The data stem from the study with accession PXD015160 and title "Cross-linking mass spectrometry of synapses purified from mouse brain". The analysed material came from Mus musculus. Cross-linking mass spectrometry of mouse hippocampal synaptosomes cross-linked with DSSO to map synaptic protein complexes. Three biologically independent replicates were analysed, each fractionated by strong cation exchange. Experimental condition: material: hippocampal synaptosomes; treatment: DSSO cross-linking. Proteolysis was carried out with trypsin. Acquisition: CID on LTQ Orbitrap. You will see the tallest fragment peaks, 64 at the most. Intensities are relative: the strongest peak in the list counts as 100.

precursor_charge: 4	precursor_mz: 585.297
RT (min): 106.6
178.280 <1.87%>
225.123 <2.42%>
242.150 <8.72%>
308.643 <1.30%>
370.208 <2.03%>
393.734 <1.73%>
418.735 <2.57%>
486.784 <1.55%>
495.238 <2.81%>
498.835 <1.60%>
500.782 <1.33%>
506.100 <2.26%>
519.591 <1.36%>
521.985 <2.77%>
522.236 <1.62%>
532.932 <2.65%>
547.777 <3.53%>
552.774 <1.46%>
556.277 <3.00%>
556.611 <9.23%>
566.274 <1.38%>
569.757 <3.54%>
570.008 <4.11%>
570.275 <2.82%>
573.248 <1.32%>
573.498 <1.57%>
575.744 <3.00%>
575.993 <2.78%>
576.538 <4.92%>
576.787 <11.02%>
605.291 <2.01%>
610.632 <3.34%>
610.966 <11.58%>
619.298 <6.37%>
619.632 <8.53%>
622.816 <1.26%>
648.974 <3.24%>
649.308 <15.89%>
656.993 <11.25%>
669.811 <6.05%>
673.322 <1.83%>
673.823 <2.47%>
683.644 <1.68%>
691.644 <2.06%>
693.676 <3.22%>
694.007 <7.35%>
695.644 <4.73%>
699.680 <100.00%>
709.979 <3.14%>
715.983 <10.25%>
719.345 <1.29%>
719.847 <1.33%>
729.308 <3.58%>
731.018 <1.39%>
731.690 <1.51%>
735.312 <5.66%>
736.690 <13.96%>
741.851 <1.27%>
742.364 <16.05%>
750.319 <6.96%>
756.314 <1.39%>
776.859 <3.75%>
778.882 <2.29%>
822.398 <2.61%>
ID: LQQLFRDVEDEETW[Trp->Kynurenin]IREK, probability 80%; or other, probability 20%
Peaks accounted for: 418.74 [y6^2], 547.78 [y8^2], 605.29 [y9^2], 669.81 [y10^2], 719.35 [y11^2], 776.86 [y12^2], 570.28 [y13^3], 619.30 [y14^3], 656.99 [y15^3], 699.68 [y16^3], 742.36 [y17^3], 242.15 [b2], 370.21 [b3], 393.73 [b6^2], 500.78 [b8^2], 622.82 [b10^2], 225.12 [b2-NH3], 619.63 [y14^3 13C], 719.85 [y11^2 13C]